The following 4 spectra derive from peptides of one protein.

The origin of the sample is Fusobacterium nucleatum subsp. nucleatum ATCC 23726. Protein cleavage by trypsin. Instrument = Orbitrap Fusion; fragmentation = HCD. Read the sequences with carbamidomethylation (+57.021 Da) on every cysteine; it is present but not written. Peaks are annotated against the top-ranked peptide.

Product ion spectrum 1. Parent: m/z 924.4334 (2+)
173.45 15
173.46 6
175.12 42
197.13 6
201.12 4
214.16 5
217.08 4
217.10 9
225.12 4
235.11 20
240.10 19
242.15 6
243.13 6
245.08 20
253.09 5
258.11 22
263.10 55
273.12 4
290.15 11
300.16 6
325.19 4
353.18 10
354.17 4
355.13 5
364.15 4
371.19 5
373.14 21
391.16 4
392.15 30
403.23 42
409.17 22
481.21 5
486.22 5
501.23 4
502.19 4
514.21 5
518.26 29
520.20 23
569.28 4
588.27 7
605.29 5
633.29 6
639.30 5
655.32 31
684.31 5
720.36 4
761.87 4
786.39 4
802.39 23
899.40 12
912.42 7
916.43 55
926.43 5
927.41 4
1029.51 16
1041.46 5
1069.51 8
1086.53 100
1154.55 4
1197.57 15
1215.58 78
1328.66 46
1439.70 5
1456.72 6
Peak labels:
- y9, 1086.53
- y10, 1215.58
- b2, 263.10
- y7, 916.43
- y11, 1328.66
- y3, 403.23
- y1, 175.12
- y5, 655.32
- b3, 392.15
- y4, 518.26
- y6, 802.39
- b4, 520.20
- int(EQ), 258.11
- int(DEQ), 373.14
- a2, 235.11
- int(DE), 245.08
- int(EQ-H2O), 240.10
- y8, 1029.51
- y10-H2O, 1197.57
- y7-NH3, 899.40
- y2, 290.15
- int(EQL-H2O), 353.18
- y9-NH3, 1069.51
- int(LEG), 300.16
- b5, 633.29
- int(LE), 243.13
- int(QL), 242.15
- y12, 1456.72
- int(NFHD), 514.21
- y12-NH3, 1439.70
- int(DEQ-H2O), 355.13
- int(HD), 253.09
- int(HDID), 481.21
- int(EQL), 371.19
- int(QL-CO), 214.16
- int(DEQL), 486.22
- a5, 605.29
- int(DE-CO), 217.08
- y12-NH3^2, 720.36
- a3, 364.15
- y2-NH3, 273.12
- int(LE-H2O), 225.12
- b4-H2O, 502.19
- y4-NH3, 501.23
Top hit: FDEQLEGINFHDIDR
Estimated probability: 99%
Other candidates: none close

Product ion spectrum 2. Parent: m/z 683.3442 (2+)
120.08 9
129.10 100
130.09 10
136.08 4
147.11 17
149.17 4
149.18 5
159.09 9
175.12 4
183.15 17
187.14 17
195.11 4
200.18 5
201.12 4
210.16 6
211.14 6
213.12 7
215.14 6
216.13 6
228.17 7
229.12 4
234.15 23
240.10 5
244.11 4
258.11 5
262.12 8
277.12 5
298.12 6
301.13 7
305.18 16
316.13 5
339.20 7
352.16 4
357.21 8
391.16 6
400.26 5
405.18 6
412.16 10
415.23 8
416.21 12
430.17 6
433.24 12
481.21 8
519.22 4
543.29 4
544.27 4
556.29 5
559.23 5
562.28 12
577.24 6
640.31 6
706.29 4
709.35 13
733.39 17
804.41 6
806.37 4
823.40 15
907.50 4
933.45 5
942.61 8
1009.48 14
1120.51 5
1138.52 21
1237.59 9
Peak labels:
- y1-H2O, 129.10
- y2, 234.15
- y9, 1138.52
- y1, 147.11
- y3, 305.18
- y7, 823.40
- y8, 1009.48
- y6, 709.35
- y5, 562.28
- y4, 433.24
- y4-NH3, 416.21
- y1-NH3, 130.09
- int(EWN-H2O), 412.16
- imm(W), 159.09
- y10, 1237.59
- imm(F), 120.08
- b3, 357.21
- int(NF), 262.12
- y4-H2O, 415.23
- b3-H2O, 339.20
- b2, 228.17
- int(WN), 301.13
- b2-H2O, 210.16
- b2-NH3, 211.14
- int(EWN), 430.17
- int(EWNF), 577.24
- b5-NH3, 640.31
- int(EW-H2O), 298.12
- b6, 804.41
- int(FEQ), 405.18
- int(NFE), 391.16
- y2-H2O, 216.13
- b7, 933.45
- a2, 200.18
- y9-H2O, 1120.51
- int(EQ), 258.11
- int(EW), 316.13
- int(FE), 277.12
- int(EQ-H2O), 240.10
- int(NFEQ), 519.22
- y7-NH3, 806.37
- int(VE-CO), 201.12
- y5-H2O, 544.27
- int(VE), 229.12
- b4, 543.29
Top hit: KVEWNFEQASK
Estimated probability: 99%
Other candidates: none close

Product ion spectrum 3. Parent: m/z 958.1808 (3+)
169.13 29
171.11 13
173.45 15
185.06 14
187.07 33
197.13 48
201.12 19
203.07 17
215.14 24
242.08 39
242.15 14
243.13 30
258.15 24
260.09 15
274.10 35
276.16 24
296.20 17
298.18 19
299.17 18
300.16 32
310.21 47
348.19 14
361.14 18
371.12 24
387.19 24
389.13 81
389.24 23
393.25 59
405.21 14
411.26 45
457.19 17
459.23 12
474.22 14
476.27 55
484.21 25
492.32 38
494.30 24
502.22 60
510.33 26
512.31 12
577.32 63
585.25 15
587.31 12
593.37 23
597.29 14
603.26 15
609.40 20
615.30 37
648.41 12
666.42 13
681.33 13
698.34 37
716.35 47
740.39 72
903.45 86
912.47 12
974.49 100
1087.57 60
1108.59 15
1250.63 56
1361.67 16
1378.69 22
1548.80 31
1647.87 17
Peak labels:
- y8, 974.49
- y7, 903.45
- b4, 389.13
- y6, 740.39
- y5, 577.32
- b5, 502.22
- y9, 1087.57
- y10, 1250.63
- y4, 476.27
- int(PV), 197.13
- int(PVL), 310.21
- b7, 716.35
- int(LTPV), 411.26
- b3-H2O, 242.08
- b7-H2O, 698.34
- b6, 615.30
- int(SGE), 274.10
- int(GE), 187.07
- int(GEL), 300.16
- y13, 1548.80
- int(EL), 243.13
- int(PV-CO), 169.13
- int(PVLTV), 510.33
- b5-H2O, 484.21
- b4-H2O, 371.12
- int(LT), 215.14
- y2-H2O, 258.15
- int(SGEL), 387.19
- y2, 276.16
- y3, 389.24
- y11, 1378.69
- int(PVLTVV), 609.40
- int(TPV), 298.18
- int(TV), 201.12
- a4, 361.14
- int(GLQ), 299.17
- y14, 1647.87
- b2, 203.07
- y11-NH3, 1361.67
- b11-H2O, 1108.59
- b3, 260.09
- b2-H2O, 185.06
- a5, 474.22
- int(LQ), 242.15
- b6-H2O, 597.29
- int(YLA), 348.19
- int(LQY), 405.21
- y11-NH3^2, 681.33
- int(GL), 171.11
- a6, 587.31
- b9, 912.47
Top hit: DSGELLTPVLTVVGLQYLAYYTSLEK
Estimated probability: 99%
Other candidates: none close

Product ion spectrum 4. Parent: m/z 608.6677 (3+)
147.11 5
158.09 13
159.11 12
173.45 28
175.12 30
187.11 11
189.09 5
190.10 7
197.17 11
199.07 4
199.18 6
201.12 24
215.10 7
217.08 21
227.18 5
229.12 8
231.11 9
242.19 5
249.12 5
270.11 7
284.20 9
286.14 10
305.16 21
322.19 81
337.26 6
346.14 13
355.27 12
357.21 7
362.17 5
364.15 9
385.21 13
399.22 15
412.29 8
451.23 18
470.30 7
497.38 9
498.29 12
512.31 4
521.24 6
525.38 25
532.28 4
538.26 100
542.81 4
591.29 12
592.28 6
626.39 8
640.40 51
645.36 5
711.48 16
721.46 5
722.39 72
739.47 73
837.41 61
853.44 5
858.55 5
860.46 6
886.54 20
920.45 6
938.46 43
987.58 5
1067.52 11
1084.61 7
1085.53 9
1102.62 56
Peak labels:
- y4, 538.26
- y2, 322.19
- b7, 739.47
- y6, 722.39
- y7, 837.41
- b10, 1102.62
- b6, 640.40
- y8, 938.46
- y1, 175.12
- b5, 525.38
- int(ID-CO), 201.12
- int(TD), 217.08
- y2-NH3, 305.16
- b8, 886.54
- y3, 451.23
- a7, 711.48
- int(LGID), 399.22
- int(FTD-H2O), 346.14
- y1-NH3, 158.09
- int(GIDV), 385.21
- y5-H2O, 591.29
- b3, 355.27
- y9-H2O, 1067.52
- int(DV-CO), 187.11
- int(GID), 286.14
- y9, 1085.53
- int(FTD), 364.15
- a5, 497.38
- int(LLG), 284.20
- int(FT-H2O), 231.11
- int(ID), 229.12
- b4, 412.29
- b10-H2O, 1084.61
- int(DV), 215.10
- y5-NH3, 592.28
- int(LL-CO), 199.18
- b3-H2O, 337.26
- y4-NH3, 521.24
- y8-H2O, 920.45
- int(TD-CO), 189.09
- b7-H2O, 721.46
- a8, 858.55
- b9, 987.58
- int(FT), 249.12
- b2, 242.19
- int(LL), 227.18
- int(DVF), 362.17
- int(TD-H2O), 199.07
- b10-H2O^2, 542.81
Top hit: KLLGIDVFTDIASEFR
Estimated probability: 99%
Other candidates: none close

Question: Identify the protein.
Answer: Glutamine--fructose-6-phosphate aminotransferase [isomerizing] (glmS, Q8RG65).

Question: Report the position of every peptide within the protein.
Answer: KVEWNFEQASK (236-246), FDEQLEGINFHDIDR (280-294), KLLGIDVFTDIASEFR (316-331), DSGELLTPVLTVVGLQYLAYYTSLEK (565-590).

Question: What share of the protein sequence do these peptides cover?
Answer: The protein has 607 residues and they cover 68 of them (11%).